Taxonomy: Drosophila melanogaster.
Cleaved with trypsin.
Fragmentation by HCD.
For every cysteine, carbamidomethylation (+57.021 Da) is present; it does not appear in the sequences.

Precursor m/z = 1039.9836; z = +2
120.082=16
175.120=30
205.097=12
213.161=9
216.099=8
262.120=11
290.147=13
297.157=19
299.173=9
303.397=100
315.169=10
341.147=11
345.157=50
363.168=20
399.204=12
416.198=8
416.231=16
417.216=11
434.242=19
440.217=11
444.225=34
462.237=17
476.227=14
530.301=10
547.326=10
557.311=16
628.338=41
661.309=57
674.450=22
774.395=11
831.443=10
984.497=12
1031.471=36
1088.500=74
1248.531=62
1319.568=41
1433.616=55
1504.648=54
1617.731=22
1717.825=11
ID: FGGTVLANACGPCIGQWDR (99%)
Modifications: only the fixed ones; Monoisotopic mass: 2077.9462 Da; Precursor error: +3.1 ppm; Explained intensity: 71%; Order not fixed by the main ion series: F1-G2, P12-C13, G15-Q16
Annotated peaks: 175.120 (y1), 290.147 (y2), 476.227 (y3), 661.309 (y5), 774.395 (y6), 1031.471 (y8), 1088.500 (y9), 1248.531 (y10), 1319.568 (y11), 1433.616 (y12), 1504.648 (y13), 1617.731 (y14), 205.097 (b2), 262.120 (b3), 363.168 (b4), 462.237 (b5), 831.443 (b9), 345.157 (b4-H2O), 444.225 (b5-H2O), 557.311 (b6-H2O), 434.242 (a5), 213.161 (internal VL), 216.099 (internal GGT), 299.173 (internal LAN), 315.169 (internal GGTV), 120.082 (immonium F)